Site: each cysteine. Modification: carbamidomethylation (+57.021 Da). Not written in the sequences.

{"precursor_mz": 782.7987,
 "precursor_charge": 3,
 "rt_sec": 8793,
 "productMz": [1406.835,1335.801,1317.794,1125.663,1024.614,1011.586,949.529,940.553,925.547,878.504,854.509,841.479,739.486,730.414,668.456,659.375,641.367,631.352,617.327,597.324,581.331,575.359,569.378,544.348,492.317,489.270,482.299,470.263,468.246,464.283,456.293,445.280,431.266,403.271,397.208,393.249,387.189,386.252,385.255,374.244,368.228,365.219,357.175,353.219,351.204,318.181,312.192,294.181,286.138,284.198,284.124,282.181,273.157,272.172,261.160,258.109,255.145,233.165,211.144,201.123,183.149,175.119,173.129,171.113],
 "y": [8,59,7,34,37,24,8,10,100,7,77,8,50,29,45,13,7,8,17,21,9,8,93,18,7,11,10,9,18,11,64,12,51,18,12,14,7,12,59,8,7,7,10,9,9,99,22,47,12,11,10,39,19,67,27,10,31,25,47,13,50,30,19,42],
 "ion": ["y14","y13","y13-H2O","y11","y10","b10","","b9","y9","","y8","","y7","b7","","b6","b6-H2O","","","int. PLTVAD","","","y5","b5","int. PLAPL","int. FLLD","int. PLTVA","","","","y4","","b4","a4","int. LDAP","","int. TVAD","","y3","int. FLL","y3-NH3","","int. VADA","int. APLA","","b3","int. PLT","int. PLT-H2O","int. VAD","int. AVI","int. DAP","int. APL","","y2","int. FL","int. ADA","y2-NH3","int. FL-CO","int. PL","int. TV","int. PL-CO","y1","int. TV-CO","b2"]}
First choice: AVFLLDAPLAPLTVADAVIALPR (almost certain)
PTMs: none
Molecular formula: C111H184N26O29
Theoretical neutral mass: 2345.3723 Da
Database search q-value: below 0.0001
Neutral mass: 2345.374 Da

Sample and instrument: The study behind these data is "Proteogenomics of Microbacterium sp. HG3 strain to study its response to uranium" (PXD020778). Sampled organism(s): Microbacterium sp. The sample: strain: HG3. Digest: trypsin. The instrument used was Q Exactive HF.